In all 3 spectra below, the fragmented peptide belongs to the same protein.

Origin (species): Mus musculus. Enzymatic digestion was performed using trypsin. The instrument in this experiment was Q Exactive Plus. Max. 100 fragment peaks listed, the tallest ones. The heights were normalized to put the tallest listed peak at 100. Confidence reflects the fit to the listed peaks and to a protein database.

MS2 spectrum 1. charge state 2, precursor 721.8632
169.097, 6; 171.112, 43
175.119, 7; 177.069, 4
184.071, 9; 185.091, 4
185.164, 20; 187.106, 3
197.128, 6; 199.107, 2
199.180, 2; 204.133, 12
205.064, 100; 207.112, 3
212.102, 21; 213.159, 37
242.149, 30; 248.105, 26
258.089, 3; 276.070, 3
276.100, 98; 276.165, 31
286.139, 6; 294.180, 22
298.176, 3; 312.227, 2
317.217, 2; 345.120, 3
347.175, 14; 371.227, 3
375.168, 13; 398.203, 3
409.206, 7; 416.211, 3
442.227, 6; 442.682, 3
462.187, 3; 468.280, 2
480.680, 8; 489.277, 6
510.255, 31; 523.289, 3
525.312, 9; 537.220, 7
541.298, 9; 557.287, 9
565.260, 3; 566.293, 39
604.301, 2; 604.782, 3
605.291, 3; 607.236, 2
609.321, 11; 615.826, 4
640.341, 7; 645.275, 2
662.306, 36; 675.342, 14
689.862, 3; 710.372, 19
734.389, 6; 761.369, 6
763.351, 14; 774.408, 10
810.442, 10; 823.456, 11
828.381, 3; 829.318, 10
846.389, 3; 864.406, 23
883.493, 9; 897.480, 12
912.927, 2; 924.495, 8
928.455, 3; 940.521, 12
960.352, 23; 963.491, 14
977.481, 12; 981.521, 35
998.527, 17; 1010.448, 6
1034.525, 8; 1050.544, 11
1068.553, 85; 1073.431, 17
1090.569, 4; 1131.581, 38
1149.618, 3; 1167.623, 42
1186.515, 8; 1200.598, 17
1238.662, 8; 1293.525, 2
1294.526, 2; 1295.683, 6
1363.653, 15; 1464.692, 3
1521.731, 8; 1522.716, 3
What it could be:
1. M[Oxidation]GAVSGTLTVTDFK | very strong
Assignments:
205.064 → b2
276.100 → b3
1068.553 → y10
171.112 → int AV
1167.623 → y11
981.521 → y9
510.255 → y4
248.105 → a3
294.180 → y2
212.102 → b3-CH4SO
710.372 → y6
347.175 → a4
375.168 → b4
1050.544 → y10-H2O
823.456 → y7
609.321 → y5
1034.525 → b11
1238.662 → y12
924.495 → y8
409.206 → y3
1295.683 → y13
169.097 → int VS-H2O
177.069 → a2
398.203 → b5-CH4SO
1149.618 → y11-H2O
187.106 → int VS
258.089 → b3-H2O
689.862 → precursor-CH4SO^2

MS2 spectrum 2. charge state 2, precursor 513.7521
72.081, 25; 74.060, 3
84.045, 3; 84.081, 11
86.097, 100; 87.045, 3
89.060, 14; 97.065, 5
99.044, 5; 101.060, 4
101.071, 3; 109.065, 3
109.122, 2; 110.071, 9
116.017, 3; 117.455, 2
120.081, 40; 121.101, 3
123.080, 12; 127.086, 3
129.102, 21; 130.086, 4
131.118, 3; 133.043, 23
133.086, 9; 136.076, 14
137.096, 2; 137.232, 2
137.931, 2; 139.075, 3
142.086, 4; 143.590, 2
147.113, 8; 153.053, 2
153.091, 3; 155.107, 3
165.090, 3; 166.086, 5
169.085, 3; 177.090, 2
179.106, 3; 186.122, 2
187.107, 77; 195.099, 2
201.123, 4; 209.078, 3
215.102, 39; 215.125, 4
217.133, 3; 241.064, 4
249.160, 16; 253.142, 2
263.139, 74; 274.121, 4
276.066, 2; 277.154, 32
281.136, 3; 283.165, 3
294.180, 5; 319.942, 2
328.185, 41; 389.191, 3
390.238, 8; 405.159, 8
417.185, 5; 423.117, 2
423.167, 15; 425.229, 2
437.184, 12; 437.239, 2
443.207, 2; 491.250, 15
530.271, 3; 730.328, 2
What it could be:
1. DVIYIC[Carbamidomethyl]PF | very strong
Assignments:
86.097 → imm L/I
187.107 → a2
263.139 → y2
328.185 → b3
120.081 → imm F
215.102 → b2
277.154 → int IY
72.081 → imm V
133.043 → imm C(cam)
249.160 → int IY-CO
491.250 → b4
423.167 → y3
136.076 → imm Y
437.184 → int YIC[Carbamidomethyl]
390.238 → int IYI
405.159 → y3-H2O
166.086 → y1
274.121 → int IC[Carbamidomethyl]

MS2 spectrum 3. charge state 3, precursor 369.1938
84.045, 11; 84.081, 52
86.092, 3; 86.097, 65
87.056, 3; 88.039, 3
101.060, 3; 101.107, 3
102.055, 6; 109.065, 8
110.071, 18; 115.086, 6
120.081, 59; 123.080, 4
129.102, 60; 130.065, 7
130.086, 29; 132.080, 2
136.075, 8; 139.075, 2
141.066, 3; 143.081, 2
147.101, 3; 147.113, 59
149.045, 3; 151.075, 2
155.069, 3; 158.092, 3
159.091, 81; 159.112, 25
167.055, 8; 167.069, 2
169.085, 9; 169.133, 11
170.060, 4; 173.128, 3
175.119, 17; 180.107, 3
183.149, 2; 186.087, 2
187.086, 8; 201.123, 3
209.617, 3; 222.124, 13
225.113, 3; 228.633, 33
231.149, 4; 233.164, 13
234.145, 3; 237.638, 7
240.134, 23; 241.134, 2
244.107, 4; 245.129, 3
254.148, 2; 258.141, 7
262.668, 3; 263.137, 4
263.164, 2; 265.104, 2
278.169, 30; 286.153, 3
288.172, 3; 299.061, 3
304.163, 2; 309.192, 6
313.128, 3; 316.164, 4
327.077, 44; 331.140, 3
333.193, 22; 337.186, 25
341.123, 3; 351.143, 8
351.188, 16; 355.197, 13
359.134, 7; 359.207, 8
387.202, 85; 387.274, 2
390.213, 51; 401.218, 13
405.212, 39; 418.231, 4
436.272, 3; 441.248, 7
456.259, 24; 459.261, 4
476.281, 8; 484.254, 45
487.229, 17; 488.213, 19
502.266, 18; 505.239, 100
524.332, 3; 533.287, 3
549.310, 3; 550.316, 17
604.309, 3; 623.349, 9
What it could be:
1. EKFPVN[Deamidated]GWK | very strong
Assignments:
505.239 → y4
159.091 → imm W
129.102 → y1-H2O
147.113 → y1
120.081 → imm F
84.081 → imm K-NH3
390.213 → y3
484.254 → b4-H2O
405.212 → b3
130.086 → y1-NH3
240.134 → b2-H2O
333.193 → y2
488.213 → y4-NH3
502.266 → b4
487.229 → y4-H2O
351.188 → y6^2
84.045 → imm E-H2O
359.134 → int N[Deamidated]GW
258.141 → b2
102.055 → a1
316.164 → y2-NH3
244.107 → int GW
604.309 → y5
245.129 → int FP
101.107 → imm K

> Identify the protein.
Phosphatidylinositol-3-phosphate phosphatase MTMR1 (Mtmr1, Q9Z2C4).

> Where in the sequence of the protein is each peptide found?
DVIYICPF (116-123), MGAVSGTLTVTDFK (124-137), EKFPVNGWK (224-232).

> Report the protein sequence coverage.
31 of 669 residues covered (5%).